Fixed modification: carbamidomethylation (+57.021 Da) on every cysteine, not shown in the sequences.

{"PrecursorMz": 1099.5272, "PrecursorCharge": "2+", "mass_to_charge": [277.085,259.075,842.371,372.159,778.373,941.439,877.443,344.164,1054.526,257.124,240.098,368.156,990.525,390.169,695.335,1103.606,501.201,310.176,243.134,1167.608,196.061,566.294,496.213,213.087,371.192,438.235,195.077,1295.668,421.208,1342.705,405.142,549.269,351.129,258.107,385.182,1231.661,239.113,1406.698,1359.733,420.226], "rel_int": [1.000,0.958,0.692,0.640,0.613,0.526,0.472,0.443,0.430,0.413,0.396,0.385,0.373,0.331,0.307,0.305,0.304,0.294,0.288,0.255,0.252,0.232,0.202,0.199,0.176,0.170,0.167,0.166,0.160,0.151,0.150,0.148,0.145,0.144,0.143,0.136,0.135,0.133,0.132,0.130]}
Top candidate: EM[Oxidation]IEQQQQLLVM[Oxidation]EQQYK
Match probability: 99%
Alternatives: nothing close
Monoisotopic mass: 2197.0395 Da
Explained intensity: 85%
Observed mass: 2197.040 Da
Fragment assignments: 310.176 is y2, 438.235 is y3, 566.294 is y4, 695.335 is y5, 842.371 is y6, 941.439 is y7, 1054.526 is y8, 1167.608 is y9, 1295.668 is y10, 277.085 is b2, 390.169 is b3, 420.226 is y3-H2O, 421.208 is y3-NH3, 549.269 is y4-NH3, 778.373 is y6-CH4SO, 877.443 is y7-CH4SO, 990.525 is y8-CH4SO, 1103.606 is y9-CH4SO, 1231.661 is y10-CH4SO, 1359.733 is y11-CH4SO, 1406.698 is y11-NH3, 213.087 is b2-CH4SO, 259.075 is b2-H2O, 372.159 is b3-H2O, 501.201 is b4-H2O, 240.098 is int(EQ-H2O), 243.134 is int(IE), 257.124 is int(QQ), 258.107 is int(EQ), 371.192 is int(IEQ), 385.182 is int(QQQ), 405.142 is int(M[Oxidation]EQ)

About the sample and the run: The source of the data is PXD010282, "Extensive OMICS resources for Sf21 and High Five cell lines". The study covers Spodoptera frugiperda and Trichoplusia ni. Conditions of this sample: strain: Sf21; material: cells; extract: tryptic peptides, high pH reversed-phase prefractionated; method: MaxQuant Andromeda peak list, HCD FTMS. The digestion used trypsin. Where isotope peaks gave a fragment's charge, it was converted to its singly charged m/z.